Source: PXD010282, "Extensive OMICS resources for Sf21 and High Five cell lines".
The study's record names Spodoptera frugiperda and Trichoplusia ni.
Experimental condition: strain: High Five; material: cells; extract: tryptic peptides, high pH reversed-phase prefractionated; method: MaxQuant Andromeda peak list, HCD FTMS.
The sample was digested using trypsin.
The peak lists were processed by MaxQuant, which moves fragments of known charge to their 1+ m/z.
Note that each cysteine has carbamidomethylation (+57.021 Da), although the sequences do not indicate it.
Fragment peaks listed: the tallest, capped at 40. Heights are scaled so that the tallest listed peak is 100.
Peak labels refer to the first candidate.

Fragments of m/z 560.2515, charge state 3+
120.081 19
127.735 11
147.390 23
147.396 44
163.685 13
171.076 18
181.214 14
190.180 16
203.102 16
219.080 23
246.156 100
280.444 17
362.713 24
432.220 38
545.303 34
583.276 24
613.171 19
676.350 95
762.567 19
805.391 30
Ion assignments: 246.156 y2 +AR | 432.220 y4 +AN(deam) | 545.303 y5 +L | 676.350 y6 +M | 805.391 y7 +E | 219.080 a2
Proposed peptide: DMNAEEALEMLAN(deam)AR
Estimated confidence: highly likely, 90%
Modified residues: deamidation on N13 | Mass error: -0.7 ppm | Share of listed intensity explained: 54% | Bond coverage: 5 of 14 | Protein: Protein Gawky isoform X1 (LOC113492080, A0A7E5VA61) | Position in protein: 760-774 | Neutral mass: 1677.733 Da | Residues the ladder does not order: D1-L8, A12-N13, A14-R15